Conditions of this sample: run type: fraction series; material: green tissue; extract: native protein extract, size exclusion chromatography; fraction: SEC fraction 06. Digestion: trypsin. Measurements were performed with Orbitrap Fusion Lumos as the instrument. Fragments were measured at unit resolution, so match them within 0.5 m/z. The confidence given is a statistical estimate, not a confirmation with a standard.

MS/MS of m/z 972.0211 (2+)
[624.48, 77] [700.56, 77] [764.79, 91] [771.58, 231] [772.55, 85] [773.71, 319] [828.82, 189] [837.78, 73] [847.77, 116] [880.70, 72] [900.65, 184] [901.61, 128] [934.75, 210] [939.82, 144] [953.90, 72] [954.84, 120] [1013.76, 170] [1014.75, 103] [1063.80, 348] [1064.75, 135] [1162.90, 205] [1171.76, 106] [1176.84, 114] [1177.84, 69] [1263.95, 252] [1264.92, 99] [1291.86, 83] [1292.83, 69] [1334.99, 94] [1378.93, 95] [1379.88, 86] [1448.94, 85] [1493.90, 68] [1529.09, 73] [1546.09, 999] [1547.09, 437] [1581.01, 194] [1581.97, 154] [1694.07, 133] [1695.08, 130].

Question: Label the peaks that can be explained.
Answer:
1546.09	y14
1547.09	y14 isotope
1063.80	y9
773.71	y14^2+
1263.95	y11
934.75	y8
1162.90	y10
828.82	y15-18^2+
1064.75	y9 isotope
847.77	y7
1264.92	y11 isotope
1334.99	y12
764.79	y14-18^2+ or b8-17
1448.94	y13
700.56	y6
837.78	y15^2+
880.70	b9

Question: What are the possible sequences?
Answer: IGVQPNATVESFQNAVLR, probability 0.99